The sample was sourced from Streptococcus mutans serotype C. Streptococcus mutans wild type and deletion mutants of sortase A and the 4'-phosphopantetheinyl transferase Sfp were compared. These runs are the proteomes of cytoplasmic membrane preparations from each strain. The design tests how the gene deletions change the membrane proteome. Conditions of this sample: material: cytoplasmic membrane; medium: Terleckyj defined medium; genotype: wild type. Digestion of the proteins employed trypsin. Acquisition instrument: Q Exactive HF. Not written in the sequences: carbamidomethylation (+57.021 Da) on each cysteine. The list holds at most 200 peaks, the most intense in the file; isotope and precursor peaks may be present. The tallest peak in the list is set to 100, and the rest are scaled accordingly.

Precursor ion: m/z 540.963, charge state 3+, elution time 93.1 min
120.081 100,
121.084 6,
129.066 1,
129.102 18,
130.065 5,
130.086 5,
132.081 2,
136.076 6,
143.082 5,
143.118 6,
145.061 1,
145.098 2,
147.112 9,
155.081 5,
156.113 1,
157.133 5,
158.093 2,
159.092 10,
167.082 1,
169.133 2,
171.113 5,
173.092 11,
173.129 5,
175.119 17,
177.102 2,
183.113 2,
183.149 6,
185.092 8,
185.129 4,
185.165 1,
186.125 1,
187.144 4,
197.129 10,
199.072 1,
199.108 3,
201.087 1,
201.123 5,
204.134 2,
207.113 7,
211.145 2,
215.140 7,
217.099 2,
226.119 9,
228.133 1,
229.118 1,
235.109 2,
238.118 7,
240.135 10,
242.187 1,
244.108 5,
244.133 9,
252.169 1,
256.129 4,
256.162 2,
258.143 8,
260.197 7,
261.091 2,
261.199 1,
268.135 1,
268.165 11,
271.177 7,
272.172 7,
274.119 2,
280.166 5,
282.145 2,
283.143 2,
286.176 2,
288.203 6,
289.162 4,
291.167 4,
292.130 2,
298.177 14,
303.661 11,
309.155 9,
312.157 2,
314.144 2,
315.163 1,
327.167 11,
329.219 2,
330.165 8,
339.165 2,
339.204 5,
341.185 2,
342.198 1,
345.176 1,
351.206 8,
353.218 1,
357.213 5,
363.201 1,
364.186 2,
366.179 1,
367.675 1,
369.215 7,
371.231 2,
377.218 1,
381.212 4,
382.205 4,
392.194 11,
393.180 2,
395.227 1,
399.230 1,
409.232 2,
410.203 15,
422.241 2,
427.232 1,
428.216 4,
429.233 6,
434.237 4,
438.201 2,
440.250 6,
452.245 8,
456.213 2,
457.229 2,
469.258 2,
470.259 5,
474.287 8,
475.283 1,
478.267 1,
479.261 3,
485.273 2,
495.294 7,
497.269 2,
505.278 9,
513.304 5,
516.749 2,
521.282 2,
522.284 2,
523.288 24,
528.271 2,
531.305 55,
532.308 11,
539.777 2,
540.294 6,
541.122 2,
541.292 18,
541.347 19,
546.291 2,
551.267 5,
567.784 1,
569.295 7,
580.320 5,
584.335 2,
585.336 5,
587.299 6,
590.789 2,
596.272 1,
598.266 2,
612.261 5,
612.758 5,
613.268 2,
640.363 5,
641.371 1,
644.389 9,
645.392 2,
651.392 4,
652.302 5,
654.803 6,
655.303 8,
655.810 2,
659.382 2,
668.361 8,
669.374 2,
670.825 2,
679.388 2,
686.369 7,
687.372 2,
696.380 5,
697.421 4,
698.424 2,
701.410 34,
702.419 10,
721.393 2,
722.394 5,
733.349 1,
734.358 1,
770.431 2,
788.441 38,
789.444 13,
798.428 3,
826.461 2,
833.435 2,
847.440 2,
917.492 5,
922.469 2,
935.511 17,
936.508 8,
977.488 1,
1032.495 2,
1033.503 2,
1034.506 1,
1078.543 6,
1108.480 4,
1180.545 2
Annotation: 120.081 is immonium F, 121.084 is immonium F iso1, 143.118 is internal-GL-28, 145.061 is internal-SG, 158.093 is y1-17, 159.092 is immonium W, 171.113 is internal-GL, 175.119 is y1, 201.123 is internal-DL-28, 207.113 is internal-FS-28, 217.099 is internal-FS-18, 228.133 is internal-GLG, 229.118 is internal-DL, 235.109 is internal-FS, 240.135 is b2-18, 244.108 is internal-GW, 258.143 is b2, 271.177 is y2-17, 274.119 is internal-FSG-18, 288.203 is y2, 292.130 is internal-FSG, 312.157 is internal-TDL-18, 327.167 is internal-KTD-18, 330.165 is internal-TDL, 341.185 is b3-18, 345.176 is internal-KTD, 351.206 is y6^2, 429.233 is internal-TDLV, 456.213 is b4-18, 474.287 is y3, 531.305 is y4, 532.308 is y4 iso1, 569.295 is b5-18, 587.299 is b5, 644.389 is y5, 645.392 is y5 iso1, 668.361 is b6-18, 686.369 is b6, 687.372 is b6 iso1, 701.410 is y6, 702.419 is y6 iso1, 770.431 is y7-18, 788.441 is y7, 789.444 is y7 iso1, 833.435 is b7, 917.492 is y8-18, 935.511 is y8, 936.508 is y8 iso1, 977.488 is b9
Peptide call: EKTDLVFSGLGWIR
Probability correct: 99%
PTMs: none
Chemical formula: C75H117N19O21
Intensity explained: 45%
Protein: Ribosome biogenesis GTPase YqeH (yqeH, A0AAX1K293)
Protein positions: 331-344
Residues whose order the peaks leave open: E1-K2, T3-L5